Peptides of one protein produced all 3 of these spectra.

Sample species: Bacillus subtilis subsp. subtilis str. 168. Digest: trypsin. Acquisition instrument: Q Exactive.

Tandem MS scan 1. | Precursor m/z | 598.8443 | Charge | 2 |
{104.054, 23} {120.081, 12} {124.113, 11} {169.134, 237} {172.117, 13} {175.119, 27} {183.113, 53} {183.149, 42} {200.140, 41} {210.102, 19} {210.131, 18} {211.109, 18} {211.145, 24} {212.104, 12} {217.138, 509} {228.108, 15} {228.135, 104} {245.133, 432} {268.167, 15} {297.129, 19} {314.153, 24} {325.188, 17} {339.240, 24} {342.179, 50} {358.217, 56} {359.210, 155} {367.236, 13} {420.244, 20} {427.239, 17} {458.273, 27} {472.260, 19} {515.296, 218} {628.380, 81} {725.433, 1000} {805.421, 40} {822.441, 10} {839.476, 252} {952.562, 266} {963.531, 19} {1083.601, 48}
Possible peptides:
1. IMLNPLGVPSR	near certain
Peak assignments: 104.05: immonium M | 175.12: y1 | 183.15: int. PL-CO | 200.14: int. LN-CO | 211.15: int. PL | 212.10: int. NP | 217.14: a2 | 228.14: int. LN | 245.13: b2 | 268.17: int. PLG | 325.19: int. LNP | 342.18: y3-NH3 | 358.22: b3 | 367.24: int. PLGV | 420.24: y8++ | 458.27: y4 | 472.26: b4 | 515.30: y5 | 628.38: y6 | 725.43: y7 | 839.48: y8 | 952.56: y9 | 1083.60: y10

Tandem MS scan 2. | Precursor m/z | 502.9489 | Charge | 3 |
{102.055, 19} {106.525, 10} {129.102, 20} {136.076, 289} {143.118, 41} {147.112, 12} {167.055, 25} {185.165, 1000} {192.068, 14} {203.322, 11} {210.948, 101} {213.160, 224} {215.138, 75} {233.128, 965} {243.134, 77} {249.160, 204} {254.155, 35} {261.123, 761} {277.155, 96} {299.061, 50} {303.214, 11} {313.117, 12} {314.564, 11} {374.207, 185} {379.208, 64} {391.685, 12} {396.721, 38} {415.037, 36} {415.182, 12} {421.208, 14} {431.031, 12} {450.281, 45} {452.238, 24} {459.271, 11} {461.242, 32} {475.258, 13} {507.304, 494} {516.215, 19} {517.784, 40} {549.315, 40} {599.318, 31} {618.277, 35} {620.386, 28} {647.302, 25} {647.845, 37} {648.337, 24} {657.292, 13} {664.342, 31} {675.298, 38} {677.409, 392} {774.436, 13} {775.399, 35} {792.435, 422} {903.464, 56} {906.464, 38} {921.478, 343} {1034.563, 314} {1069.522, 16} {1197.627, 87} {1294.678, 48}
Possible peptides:
1. VLPYLEN(+0.98)GIGFRK	near certain
Peak assignments: 102.06: immonium E | 129.10: y1-H2O | 136.08: immonium Y | 147.11: y1 | 185.17: a2 | 213.16: b2 | 215.14: int. LE-CO | 233.13: int. PY-CO | 243.13: int. LE | 249.16: int. YL-CO | 254.16: y4++ | 261.12: int. PY | 277.16: int. YL | 303.21: y2 | 374.21: int. LPY | 396.72: y7++ | 415.18: int. LEN(+0.98)G | 450.28: y3 | 452.24: y8-H2O++ | 461.24: y8++ | 507.30: y4 | 517.78: y9++ | 599.32: y10++ | 618.28: int. PYLEN(+0.98) | 620.39: y5 | 647.85: y11++ | 675.30: int. PYLEN(+0.98)G | 677.41: y6 | 792.44: y7 | 903.46: y8-H2O | 921.48: y8 | 1034.56: y9 | 1197.63: y10 | 1294.68: y11

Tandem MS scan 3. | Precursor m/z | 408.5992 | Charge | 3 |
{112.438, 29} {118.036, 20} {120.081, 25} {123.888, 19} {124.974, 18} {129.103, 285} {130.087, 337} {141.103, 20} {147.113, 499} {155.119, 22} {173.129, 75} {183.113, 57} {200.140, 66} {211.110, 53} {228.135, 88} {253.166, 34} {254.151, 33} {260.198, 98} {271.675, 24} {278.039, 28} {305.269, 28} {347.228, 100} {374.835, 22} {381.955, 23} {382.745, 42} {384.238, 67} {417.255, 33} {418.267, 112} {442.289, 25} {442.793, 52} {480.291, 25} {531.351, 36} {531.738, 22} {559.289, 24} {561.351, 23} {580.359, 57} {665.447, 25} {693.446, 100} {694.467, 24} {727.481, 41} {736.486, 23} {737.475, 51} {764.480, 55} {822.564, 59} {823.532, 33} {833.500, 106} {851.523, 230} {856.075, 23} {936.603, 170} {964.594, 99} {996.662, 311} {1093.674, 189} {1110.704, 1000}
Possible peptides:
1. INIRPVIASIK	near certain
Peak assignments: 129.10: y1-H2O | 130.09: y1-NH3 | 147.11: y1 | 200.14: a2 | 211.11: b2-NH3 | 228.14: b2 | 260.20: y2 | 347.23: y3 | 384.24: int. NIR | 418.27: y4 | 442.29: y8++ | 480.29: b4-NH3 | 531.35: y5 | 665.45: a6 | 693.45: b6 | 727.48: y7 | 936.60: a9 | 964.59: b9 | 996.66: y9 | 1093.67: y10-NH3 | 1110.70: y10

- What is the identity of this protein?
  DNA-directed RNA polymerase subunit beta (rpoB, P37870).

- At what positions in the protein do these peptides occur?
  VLPYLENGIGFRK (318-330), INIRPVIASIK (449-459), IMLNPLGVPSR (955-965).

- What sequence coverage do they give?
  A total of 35 of 1193 residues (3%).